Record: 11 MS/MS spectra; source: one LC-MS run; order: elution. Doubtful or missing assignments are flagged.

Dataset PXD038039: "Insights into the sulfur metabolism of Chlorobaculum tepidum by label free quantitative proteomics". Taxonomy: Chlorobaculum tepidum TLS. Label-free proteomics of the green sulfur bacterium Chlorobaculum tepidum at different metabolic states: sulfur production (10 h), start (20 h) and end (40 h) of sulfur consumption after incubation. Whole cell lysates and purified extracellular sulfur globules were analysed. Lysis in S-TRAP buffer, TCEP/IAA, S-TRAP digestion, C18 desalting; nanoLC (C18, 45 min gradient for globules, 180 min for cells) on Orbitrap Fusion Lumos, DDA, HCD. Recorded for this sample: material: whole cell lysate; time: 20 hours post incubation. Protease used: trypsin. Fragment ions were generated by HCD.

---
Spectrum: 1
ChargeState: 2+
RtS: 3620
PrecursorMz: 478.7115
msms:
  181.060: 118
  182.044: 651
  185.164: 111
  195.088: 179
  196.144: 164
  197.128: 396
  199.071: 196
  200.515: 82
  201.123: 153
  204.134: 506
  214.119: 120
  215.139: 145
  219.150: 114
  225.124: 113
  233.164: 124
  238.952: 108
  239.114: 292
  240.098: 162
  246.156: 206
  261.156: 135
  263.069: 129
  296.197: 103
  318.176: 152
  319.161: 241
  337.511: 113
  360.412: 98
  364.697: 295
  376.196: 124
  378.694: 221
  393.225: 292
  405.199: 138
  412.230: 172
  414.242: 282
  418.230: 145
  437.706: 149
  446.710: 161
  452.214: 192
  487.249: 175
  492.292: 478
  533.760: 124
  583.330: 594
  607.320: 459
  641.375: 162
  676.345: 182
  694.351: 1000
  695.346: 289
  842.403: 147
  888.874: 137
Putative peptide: DM[Oxidation]SDVFAR (secure)
Peak identities:
y2: 246.156
y3: 393.225
y4: 492.292
y5: 607.320
y6: 694.351
b2: 263.069
y3-NH3: 376.196
y6-H2O: 676.345
b2-CH4SO: 199.071
precursor-CH4SO²⁺: 446.710

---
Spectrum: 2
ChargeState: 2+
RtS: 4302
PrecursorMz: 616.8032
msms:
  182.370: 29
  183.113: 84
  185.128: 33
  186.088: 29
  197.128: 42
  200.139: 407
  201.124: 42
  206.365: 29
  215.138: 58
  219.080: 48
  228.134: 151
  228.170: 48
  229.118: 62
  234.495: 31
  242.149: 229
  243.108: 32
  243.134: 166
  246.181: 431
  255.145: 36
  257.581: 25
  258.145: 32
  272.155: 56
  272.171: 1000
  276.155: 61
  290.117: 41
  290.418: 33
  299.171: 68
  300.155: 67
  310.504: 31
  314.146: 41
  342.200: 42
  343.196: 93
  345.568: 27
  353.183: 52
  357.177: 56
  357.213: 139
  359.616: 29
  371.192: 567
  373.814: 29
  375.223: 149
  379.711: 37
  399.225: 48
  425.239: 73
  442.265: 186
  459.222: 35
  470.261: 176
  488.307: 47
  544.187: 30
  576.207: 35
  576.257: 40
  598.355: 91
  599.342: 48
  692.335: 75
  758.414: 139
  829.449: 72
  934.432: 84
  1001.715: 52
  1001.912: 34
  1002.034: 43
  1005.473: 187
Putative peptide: NIANQASFDPR (probable)
Peak identities:
y2: 272.171
y6: 692.335
y8: 934.432
y9: 1005.473
b2: 228.134
b3: 299.171
y2-NH3: 255.145
a2: 200.139
internal ANQ: 314.146

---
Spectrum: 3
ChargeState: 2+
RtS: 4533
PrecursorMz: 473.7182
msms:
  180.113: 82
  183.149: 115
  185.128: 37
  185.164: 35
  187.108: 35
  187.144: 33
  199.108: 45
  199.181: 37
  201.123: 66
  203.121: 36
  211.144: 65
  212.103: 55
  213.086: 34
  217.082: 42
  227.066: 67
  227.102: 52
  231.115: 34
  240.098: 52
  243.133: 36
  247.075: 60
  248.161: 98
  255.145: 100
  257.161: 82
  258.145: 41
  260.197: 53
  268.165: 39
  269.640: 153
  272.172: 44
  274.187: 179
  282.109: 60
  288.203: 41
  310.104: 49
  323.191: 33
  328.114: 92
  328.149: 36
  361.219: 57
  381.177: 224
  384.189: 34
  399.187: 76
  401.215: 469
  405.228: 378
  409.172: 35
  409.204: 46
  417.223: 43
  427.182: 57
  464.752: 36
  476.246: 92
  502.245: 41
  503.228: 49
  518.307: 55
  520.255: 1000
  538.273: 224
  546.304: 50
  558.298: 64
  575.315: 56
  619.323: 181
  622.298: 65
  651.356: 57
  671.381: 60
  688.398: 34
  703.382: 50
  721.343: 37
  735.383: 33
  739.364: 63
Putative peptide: [Gln->pyro-Glu]-QDTVDMVR (secure)
Peak identities:
y2: 274.187
y3: 405.228
y4: 520.255
y5: 619.323
b2: 227.066
b3: 328.114
b4: 427.182
y2-NH3: 257.161
y4-H2O: 502.245
y4-NH3: 503.228
b3-H2O: 310.104
b4-H2O: 409.172
a4: 399.187

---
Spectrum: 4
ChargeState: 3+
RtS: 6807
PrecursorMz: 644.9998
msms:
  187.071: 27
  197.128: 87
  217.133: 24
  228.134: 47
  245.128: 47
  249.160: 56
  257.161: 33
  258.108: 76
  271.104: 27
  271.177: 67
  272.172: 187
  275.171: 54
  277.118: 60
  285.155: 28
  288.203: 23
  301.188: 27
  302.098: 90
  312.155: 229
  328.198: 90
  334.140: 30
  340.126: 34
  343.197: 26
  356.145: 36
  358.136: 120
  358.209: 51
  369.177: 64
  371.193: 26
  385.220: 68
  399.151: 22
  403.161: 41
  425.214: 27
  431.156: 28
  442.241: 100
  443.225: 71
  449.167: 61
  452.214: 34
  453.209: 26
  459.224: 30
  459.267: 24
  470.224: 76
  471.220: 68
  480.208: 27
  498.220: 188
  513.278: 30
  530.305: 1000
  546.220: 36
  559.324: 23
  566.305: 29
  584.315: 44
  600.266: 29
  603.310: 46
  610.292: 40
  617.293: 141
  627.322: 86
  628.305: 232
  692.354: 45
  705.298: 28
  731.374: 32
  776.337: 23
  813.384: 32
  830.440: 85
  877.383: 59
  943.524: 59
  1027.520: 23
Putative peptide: DGVKYPAVLITAGM[Oxidation]NDPR (probable)
Peak identities:
y2: 272.172
y6: 705.298
y7: 776.337
y8: 877.383
b7: 731.374
b8: 830.440
b9: 943.524
y8-CH4SO: 813.384

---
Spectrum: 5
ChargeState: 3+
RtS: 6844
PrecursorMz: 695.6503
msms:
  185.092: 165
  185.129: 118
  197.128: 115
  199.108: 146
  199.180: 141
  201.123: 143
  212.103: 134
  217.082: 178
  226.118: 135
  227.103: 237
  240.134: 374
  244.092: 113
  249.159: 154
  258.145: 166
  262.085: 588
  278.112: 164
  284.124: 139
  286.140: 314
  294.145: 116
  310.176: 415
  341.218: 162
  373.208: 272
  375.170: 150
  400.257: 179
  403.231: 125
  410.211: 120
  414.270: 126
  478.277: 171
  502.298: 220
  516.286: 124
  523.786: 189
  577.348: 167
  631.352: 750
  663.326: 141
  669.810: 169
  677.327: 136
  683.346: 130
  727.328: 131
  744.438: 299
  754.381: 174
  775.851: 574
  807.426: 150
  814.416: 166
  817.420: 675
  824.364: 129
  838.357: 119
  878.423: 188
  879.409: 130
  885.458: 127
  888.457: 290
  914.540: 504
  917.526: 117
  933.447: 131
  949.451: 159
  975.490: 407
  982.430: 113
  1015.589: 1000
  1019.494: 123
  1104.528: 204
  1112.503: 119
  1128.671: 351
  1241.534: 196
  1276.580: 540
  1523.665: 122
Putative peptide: GSIYNPDGFDHQALMEYK (probable)
Peak identities:
y2: 310.176
y5: 683.346
y6: 754.381
y8: 1019.494
y11²⁺: 669.810
y12²⁺: 727.328
y13²⁺: 775.851
b3: 258.145
y14-NH3²⁺: 824.364
b3-H2O: 240.134
Probable second peptide in the scan: IGDESAWEVIDR/2 at m/z 695.33, with b3 286.140, y3 403.231, y4 502.298, y6 817.420, y7 888.457, y8 975.490, y9 1104.528, y11 1276.580

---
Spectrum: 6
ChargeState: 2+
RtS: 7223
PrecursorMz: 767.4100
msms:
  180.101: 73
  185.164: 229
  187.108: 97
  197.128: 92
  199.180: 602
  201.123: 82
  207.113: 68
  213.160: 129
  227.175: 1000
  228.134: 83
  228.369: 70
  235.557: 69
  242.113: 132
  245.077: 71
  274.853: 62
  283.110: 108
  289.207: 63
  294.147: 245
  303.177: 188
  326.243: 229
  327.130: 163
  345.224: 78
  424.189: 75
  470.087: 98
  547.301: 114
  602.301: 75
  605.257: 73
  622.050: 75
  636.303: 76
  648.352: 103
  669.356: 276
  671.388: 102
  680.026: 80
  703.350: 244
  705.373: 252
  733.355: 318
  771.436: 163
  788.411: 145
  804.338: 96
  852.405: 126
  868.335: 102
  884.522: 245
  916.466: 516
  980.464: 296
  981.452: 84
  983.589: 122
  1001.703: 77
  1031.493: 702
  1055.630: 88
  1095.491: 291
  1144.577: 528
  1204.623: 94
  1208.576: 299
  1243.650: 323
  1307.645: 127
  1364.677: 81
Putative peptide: ILVLDGAM[Oxidation]GTMIQR (secure)
Peak identities:
y2: 303.177
y4: 547.301
y5: 648.352
y6: 705.373
y7: 852.405
y9: 980.464
y10: 1095.491
y11: 1208.576
y12: 1307.645
b2: 227.175
b3: 326.243
y7-CH4SO: 788.411
y9-CH4SO: 916.466
y10-CH4SO: 1031.493
y11-CH4SO: 1144.577
y12-CH4SO: 1243.650
a2: 199.180

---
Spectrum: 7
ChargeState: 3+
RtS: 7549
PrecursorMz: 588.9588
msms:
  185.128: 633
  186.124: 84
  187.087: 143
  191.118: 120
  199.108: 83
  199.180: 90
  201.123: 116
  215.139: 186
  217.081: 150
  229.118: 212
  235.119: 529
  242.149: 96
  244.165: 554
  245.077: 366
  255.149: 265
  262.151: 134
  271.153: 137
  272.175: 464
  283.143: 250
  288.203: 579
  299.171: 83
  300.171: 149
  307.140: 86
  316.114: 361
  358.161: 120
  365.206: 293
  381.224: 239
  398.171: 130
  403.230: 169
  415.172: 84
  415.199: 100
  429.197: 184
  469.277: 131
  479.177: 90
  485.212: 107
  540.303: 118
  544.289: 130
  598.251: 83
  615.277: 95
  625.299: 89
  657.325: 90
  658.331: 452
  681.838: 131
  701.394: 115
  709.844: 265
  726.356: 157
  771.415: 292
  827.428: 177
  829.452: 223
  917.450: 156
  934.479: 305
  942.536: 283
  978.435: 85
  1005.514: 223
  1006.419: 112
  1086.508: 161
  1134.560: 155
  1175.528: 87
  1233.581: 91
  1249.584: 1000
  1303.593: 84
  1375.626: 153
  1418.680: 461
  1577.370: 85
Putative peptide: ALAM[Oxidation]LGM[Oxidation]EEIAWIER (probable)
Peak identities:
y10: 1249.584
y10²⁺: 625.299
y11²⁺: 681.838
b2: 185.128
b9: 978.435
y9-NH3: 1175.528

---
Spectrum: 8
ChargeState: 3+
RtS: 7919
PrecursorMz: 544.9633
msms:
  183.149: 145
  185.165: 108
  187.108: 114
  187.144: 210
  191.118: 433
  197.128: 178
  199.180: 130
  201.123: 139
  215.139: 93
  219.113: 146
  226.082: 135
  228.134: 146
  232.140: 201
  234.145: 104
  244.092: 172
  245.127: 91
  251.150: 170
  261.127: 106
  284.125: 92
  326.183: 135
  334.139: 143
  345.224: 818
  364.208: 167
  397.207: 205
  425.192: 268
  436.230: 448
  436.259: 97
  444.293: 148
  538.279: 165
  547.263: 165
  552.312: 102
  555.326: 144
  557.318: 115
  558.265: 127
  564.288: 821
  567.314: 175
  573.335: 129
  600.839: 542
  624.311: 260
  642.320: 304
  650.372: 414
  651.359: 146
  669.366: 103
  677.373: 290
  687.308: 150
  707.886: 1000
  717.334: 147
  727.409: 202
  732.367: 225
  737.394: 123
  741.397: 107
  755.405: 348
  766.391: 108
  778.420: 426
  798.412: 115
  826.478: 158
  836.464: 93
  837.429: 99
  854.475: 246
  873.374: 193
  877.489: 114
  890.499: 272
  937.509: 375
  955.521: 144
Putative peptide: AFDVSLEIQEAVRR (probable)
Peak identities:
y7²⁺: 436.259
y9²⁺: 557.318
y10²⁺: 600.839
y11²⁺: 650.372
y12²⁺: 707.886
b2: 219.113
b3: 334.139
y6-NH3: 741.397
a2: 191.118
Probable second peptide in the scan: ENLREIVTIQFNR/3 at m/z 544.63, with b2 244.092, y3 436.230, y4 564.288, b5 642.320, y5 677.373, b6 755.405, y6 778.420, b7 854.475, y7 877.489, b8 955.521

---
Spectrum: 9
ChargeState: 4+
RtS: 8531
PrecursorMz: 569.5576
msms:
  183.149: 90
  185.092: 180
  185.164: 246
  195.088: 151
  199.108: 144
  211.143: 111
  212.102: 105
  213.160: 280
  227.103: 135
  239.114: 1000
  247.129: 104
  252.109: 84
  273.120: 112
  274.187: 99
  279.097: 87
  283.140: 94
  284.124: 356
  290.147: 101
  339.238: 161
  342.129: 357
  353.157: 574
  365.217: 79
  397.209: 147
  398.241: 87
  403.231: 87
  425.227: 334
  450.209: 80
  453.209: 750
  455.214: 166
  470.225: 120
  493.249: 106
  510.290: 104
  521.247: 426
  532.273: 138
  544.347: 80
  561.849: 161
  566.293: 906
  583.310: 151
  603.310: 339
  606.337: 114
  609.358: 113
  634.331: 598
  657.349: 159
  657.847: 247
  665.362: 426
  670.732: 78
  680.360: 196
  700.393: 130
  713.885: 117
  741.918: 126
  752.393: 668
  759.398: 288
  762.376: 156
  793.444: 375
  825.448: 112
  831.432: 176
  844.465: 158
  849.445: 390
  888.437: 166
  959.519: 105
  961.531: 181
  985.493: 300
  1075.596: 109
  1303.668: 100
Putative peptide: THNPALPIKPEDIPSVIYDR (secure)
Peak identities:
y2: 290.147
y3: 453.209
y4: 566.293
y5: 665.362
y6: 752.393
y7: 849.445
y7²⁺: 425.227
b2: 239.114
b3: 353.157
b4: 450.209
b5: 521.247
b6: 634.331
b8: 844.465
b12²⁺: 657.349
b13²⁺: 713.885
y2-NH3: 273.120
y7-H2O: 831.432
a5: 493.249
a6: 606.337
internal LP-CO: 183.149
internal PS: 185.092
internal VI-CO: 185.164
internal PE-CO: 199.108
internal LP: 211.143
internal NP: 212.102
internal VI: 213.160
internal PE: 227.103
internal HN: 252.109
internal YD: 279.097
internal NPA: 283.140
internal PIK: 339.238
internal PED: 342.129
internal PEDI: 455.214
internal KPED: 470.225
internal PIKPED: 680.360
b12²⁺ M+1: 657.847

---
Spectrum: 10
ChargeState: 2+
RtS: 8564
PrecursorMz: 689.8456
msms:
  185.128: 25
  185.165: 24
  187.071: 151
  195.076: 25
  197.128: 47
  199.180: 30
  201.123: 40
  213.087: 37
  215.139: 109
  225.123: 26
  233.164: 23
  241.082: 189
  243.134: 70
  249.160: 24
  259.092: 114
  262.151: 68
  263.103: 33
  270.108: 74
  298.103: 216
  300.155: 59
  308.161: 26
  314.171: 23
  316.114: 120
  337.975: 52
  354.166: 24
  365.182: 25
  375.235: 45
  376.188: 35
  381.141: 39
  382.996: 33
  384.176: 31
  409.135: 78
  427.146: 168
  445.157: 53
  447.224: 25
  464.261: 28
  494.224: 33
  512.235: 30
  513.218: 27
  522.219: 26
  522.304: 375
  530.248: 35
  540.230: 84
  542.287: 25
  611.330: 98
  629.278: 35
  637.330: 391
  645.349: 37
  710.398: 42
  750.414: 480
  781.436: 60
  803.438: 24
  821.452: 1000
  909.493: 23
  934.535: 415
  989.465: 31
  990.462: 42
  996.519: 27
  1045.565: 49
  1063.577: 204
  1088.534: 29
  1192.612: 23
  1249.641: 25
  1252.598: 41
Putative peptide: EGEELAIDFLSR (secure)
Peak identities:
y2: 262.151
y3: 375.235
y4: 522.304
y5: 637.330
y6: 750.414
y7: 821.452
y8: 934.535
y9: 1063.577
y10: 1192.612
y11: 1249.641
b2: 187.071
b3: 316.114
b4: 445.157
b6: 629.278
y7-H2O: 803.438
y9-H2O: 1045.565
b3-H2O: 298.103
b4-H2O: 427.146
b5-H2O: 540.230
internal LA: 185.128
internal LS: 201.123
internal EL-CO: 215.139
internal EL-H2O: 225.123
internal EE-H2O: 241.082
internal EL: 243.134
internal EE: 259.092
internal DF: 263.103
internal AID: 300.155
internal ELA: 314.171
internal IDF: 376.188
internal AIDF: 447.224

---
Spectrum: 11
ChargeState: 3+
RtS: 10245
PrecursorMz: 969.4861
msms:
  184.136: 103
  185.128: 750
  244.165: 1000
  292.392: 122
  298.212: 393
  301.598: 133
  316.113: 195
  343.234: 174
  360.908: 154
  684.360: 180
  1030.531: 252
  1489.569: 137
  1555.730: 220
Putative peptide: ALLAEDALAAEDKDEYLADNVFWVPK (uncertain)
Peak identities:
y2: 244.165
y3: 343.234
b2: 185.128
b3: 298.212
b7: 684.360
internal AED: 316.113